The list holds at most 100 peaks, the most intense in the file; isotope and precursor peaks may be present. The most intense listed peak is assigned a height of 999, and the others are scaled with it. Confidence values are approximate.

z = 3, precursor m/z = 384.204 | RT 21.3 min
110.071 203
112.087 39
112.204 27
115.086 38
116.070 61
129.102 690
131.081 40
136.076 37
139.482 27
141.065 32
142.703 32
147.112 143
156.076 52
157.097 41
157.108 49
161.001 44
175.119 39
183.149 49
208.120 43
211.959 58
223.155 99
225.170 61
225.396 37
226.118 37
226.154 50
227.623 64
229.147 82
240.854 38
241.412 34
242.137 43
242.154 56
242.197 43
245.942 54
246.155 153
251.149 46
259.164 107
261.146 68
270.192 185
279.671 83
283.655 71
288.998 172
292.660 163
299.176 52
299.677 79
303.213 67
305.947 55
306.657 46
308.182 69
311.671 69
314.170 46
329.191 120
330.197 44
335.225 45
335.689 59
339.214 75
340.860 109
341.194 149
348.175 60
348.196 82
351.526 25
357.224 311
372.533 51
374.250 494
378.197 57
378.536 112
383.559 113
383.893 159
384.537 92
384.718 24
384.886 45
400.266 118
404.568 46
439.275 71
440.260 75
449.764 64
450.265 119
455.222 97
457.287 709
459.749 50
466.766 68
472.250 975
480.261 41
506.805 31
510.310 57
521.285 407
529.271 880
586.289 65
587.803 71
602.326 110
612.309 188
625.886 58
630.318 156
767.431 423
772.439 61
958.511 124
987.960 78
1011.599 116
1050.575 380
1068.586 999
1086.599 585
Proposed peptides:
1. RLSDGTM(ox)ARK [99%]
Mods: oxidation on M7
Elemental formula: C45H83N17O16S
Explained intensity: 45%
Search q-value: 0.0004
Protein's organism: Homo sapiens
Observed mass: 1149.590 Da
Order not shown by the fragments: R1-L2
Peak assignments: 147.112 (y1); 303.213 (y2); 374.250 (y3); 521.285 (y4); 261.146 (y4 2+); 311.671 (y5 2+); 270.192 (b2); 357.224 (b3); 472.250 (b4); 529.271 (b5); 630.318 (b6); 129.102 (y1-H2O); 457.287 (y4-CH4SO); 229.147 (y4-CH4SO 2+); 279.671 (y5-CH4SO 2+); 339.214 (b3-H2O); 455.222 (b4-NH3); 227.623 (b4-H2O 2+); 612.309 (b6-H2O); 306.657 (b6-H2O 2+); 242.197 (a2); 602.326 (a6); 378.197 (prec-H2O 3+); 112.087 (immonium R-NH3)

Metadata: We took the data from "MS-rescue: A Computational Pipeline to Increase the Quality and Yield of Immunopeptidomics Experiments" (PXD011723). The sample was prepared from Homo sapiens. Protease digestion: not performed. The measurements were made on Orbitrap Fusion Lumos.